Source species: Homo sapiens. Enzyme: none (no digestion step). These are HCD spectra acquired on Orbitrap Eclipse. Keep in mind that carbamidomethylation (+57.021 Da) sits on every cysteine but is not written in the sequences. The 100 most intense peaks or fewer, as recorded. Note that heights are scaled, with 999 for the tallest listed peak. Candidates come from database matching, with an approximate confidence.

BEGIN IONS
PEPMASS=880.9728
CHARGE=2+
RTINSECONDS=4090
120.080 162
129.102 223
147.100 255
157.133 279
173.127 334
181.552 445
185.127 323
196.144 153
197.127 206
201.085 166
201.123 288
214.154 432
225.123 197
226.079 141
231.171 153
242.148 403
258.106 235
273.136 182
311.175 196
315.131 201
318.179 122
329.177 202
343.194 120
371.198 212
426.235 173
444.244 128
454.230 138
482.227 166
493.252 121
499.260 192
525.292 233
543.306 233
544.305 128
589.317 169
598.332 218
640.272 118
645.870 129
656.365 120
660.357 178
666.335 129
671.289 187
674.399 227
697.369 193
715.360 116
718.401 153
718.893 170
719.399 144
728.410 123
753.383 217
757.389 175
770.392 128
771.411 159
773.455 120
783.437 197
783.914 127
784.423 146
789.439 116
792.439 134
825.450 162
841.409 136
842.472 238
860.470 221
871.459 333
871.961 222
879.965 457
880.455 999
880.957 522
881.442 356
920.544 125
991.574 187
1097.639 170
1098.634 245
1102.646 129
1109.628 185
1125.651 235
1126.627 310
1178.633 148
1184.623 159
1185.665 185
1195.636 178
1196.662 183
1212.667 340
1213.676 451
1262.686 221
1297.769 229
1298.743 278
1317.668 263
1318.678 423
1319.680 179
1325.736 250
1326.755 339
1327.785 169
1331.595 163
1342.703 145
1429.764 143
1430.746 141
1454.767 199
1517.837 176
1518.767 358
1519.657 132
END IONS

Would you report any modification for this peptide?
Nope.

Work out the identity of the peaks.
  231.171 y2
  674.399 y6
  773.455 y7
  920.544 y8
  991.574 y9
  1262.686 y12
  185.127 b2
  499.260 b5
  671.289 b7
  841.409 b9
  715.360 b14 2+
  1429.764 y14-H2O
  1430.746 y14-NH3
  482.227 b5-NH3
  757.389 b15-NH3 2+
  157.133 a2
  120.080 imm F

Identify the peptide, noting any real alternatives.
LAENAGDVAFVKDVTVL
Conf.: 99%

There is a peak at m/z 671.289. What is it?
Ion: b7. m/z: 671.289. Corresponds to the first 7 residues (LAENAGD), charge 1+.

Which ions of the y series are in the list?
y2, y6, y7, y8, y9 and y12.